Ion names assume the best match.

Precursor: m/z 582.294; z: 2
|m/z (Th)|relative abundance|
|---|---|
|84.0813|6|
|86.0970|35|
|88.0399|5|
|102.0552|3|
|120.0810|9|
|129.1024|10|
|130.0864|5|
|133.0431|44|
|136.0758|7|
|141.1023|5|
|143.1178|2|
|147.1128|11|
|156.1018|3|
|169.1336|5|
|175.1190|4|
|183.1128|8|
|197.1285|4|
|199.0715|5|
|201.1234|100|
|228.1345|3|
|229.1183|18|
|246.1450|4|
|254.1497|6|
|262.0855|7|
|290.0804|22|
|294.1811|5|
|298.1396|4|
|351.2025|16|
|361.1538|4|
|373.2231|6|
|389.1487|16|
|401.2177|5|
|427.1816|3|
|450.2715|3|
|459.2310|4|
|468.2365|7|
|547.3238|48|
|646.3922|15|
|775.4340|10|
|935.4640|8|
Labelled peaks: y1 = 147.1128; y2 = 294.1811; y3 = 351.2025; y4 = 450.2715; y5 = 547.3238; y6 = 646.3922; y7 = 775.4340; y8 = 935.4640; y8^2 = 468.2365; b2 = 229.1183; b3 = 389.1487; y1-H2O = 129.1024; y1-NH3 = 130.0864; y8-H2O^2 = 459.2310; a1 = 88.0399; a2 = 201.1234; a3 = 361.1538; internal VP-CO = 169.1336; internal VP = 197.1285; internal PVG = 254.1497; internal C(cam)E-CO = 262.0855; internal C(cam)E = 290.0804; internal PVGF = 401.2177; Imm-K-NH3 = 84.0813; Imm-L/I = 86.0970; Imm-E = 102.0552; Imm-F = 120.0810; Imm-C(cam) = 133.0431
Candidate sequences:
1. DLC(cam)EVPVGFK (very high, 99%)
PTMs: carbamidomethylation on C3 | Intensity explained: 89% | Cleavages seen: 8 of 9 | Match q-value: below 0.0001 | From protein: Phosphoglucomutase (pgm, B6EHM4) | Residues: 365-374 | Protein's organism: Aliivibrio salmonicida | Order taken from the database: D1-L2

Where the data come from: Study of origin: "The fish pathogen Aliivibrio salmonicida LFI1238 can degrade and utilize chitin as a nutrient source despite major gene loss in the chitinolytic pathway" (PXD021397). The sample comes from Aliivibrio salmonicida LFI1238. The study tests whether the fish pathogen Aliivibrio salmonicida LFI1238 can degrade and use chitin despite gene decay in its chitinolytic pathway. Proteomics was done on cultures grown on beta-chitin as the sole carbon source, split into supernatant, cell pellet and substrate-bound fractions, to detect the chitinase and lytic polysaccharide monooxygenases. Recorded for this sample: strain: LFI1238; medium: minimal medium with 1% beta-chitin as sole carbon source; time: mid-exponential phase. Cleavage enzyme: trypsin. The mass spectrometer used was Q Exactive, with HCD as the fragmentation method.